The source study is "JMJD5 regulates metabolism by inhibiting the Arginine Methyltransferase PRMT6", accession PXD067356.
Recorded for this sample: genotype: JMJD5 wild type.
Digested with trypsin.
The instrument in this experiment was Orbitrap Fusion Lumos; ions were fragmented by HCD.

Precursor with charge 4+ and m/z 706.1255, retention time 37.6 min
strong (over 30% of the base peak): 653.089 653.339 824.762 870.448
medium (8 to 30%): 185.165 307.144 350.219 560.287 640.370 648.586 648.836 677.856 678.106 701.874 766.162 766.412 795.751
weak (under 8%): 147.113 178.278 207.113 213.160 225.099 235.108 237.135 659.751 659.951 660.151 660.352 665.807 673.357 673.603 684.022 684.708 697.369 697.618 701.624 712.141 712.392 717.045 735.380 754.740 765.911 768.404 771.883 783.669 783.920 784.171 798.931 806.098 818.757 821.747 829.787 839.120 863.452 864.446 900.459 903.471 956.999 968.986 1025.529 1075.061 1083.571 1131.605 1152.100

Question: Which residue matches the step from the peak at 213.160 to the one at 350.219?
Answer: The distance between the peaks is 137.059, which fits the residue mass of histidine (H), 137.059.

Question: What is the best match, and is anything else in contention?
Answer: IVHSSMTRAIETTDIISRHLPGVC(cam)K (0.99)

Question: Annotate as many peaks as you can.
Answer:
147.113 → y(1)
185.165 → a(2)
213.160 → b(2)
307.144 → y(2)
350.219 → b(3)
560.287 → y(5)
640.370 → y(11)^2
653.089 → y(23)^4
653.339 → y(23)^4 13C
677.856 → y(24)^4
678.106 → y(24)^4 13C
701.624 → precursor-H2O^4
701.874 → precursor-NH3^4
717.045 → b(19)^3
754.740 → b(20)^3
771.883 → b(14)^2
795.751 → y(21)^3
798.931 → y(14)^2
806.098 → b(22)^3
824.762 → y(22)^3
839.120 → b(23)^3
863.452 → y(15)^2
870.448 → y(23)^3
903.471 → y(24)^3
1075.061 → b(19)^2
1131.605 → b(20)^2